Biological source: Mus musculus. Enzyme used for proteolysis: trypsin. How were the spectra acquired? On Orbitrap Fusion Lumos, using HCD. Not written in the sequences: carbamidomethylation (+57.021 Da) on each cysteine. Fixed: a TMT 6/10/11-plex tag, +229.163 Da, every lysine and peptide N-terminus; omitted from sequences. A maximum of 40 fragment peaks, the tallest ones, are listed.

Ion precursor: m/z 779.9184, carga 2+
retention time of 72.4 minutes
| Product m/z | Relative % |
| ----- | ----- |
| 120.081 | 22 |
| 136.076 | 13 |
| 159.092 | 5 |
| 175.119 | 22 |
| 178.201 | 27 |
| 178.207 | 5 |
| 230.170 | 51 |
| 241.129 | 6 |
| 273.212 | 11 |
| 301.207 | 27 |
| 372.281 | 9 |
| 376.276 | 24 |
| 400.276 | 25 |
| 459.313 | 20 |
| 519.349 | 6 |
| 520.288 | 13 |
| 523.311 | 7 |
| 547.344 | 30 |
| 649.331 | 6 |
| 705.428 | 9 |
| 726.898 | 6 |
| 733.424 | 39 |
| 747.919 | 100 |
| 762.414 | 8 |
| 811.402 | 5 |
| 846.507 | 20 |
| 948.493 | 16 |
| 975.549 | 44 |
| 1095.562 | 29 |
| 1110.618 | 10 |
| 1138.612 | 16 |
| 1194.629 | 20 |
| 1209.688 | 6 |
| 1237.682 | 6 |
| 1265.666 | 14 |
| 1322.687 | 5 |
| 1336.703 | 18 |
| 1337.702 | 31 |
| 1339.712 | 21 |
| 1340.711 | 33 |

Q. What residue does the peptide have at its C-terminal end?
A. R = arginine.

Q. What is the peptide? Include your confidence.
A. AVFWIEYVM(ox)R
Certainty: confident, 99%

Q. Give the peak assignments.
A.
mz,ion
120.081,imm F
136.076,imm Y
159.092,imm W
175.119,y1
230.170,cleaved tag
273.212,a1
301.207,b1
372.281,a2
400.276,b2
519.349,a3
520.288,y4-CH4SO
547.344,b3
649.331,y5-CH4SO
705.428,a4
733.424,b4
747.919,precursor-CH4SO²⁺
762.414,y6-CH4SO
846.507,b5
948.493,y7-CH4SO
975.549,b6
1095.562,y8-CH4SO
1110.618,a7
1138.612,b7
1194.629,y9-CH4SO
1209.688,a8
1237.682,b8

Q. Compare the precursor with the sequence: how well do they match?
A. The calculated m/z equals 779.9181; accordingly, the error equals +0.4 ppm.

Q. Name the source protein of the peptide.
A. UDP-glucuronosyltransferase (Ugt2b1, Q8R084), residues 461 to 470.

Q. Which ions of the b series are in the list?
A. b1, b2, b3, b4, b5, b6, b7 and b8.

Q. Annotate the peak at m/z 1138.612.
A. m/z 1138.612 is b7: the first 7 residues (AVFWIEY), charge 1+.